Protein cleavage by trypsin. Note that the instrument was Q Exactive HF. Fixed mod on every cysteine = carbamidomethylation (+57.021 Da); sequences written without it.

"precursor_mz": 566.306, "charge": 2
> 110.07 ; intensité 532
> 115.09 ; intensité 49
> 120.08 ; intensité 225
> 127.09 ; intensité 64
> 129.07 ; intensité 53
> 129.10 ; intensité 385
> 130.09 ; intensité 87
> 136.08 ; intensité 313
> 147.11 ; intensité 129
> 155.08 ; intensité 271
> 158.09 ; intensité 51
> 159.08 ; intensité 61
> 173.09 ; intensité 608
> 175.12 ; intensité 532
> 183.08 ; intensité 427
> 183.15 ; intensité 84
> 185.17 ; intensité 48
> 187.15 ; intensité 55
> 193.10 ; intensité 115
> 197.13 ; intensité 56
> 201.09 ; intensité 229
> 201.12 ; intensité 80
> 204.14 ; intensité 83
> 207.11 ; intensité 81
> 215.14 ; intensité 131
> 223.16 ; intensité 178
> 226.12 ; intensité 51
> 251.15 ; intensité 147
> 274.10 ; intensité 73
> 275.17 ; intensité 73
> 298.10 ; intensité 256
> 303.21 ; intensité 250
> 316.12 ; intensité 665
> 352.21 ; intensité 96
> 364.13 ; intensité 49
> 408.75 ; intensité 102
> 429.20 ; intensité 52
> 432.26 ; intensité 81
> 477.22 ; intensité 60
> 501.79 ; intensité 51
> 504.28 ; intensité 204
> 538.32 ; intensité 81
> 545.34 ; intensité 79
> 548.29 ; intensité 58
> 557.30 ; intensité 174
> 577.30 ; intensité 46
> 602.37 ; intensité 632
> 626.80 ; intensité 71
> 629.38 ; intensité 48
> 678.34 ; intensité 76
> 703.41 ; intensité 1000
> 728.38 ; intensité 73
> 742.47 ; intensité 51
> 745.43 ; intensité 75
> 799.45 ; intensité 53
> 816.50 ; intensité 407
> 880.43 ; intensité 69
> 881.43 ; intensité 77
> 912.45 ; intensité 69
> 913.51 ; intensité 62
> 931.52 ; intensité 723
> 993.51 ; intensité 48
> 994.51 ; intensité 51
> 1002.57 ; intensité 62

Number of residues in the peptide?
It contains 10 residues.

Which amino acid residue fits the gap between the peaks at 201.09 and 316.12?
The observed gap, 115.03, agrees with the residue mass of aspartate (D), 115.03.

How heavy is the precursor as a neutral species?
With 1.00728 as the proton mass, (m/z − 1.00728) × 2 = 1130.597 Da.

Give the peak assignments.
175.12 y1+
303.21 y2+
432.26 y3+
545.34 y4+
602.37 y5+
703.41 y6+
352.21 y6++
816.50 y7+
408.75 y7++
931.52 y8+
1002.57 y9+
501.79 y9++
201.09 b2+
316.12 b3+
429.20 b4+
158.09 y1-NH3+
913.51 y8-H2O+
183.08 b2-H2O+
298.10 b3-H2O+
173.09 a2+
557.30 precursor-H2O++
159.08 int(TG)
187.15 int(LT-CO)
197.13 int(LT-H2O)
215.14 int(LT)

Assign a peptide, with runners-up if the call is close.
[Acetyl]-SADLTGLEKR
Probability correct: 85%

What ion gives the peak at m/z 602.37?
Peak m/z 602.37 -> y5+: the last 5 residues (GLEKR), charge 1+.

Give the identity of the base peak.
The peak at m/z 703.41 is assigned to y6+, which represents the last 6 residues (TGLEKR), charge 1+.

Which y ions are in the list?
y1, y2, y3, y4, y5, y6, y7, y8 and y9.

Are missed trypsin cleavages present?
1 skipped, after K9.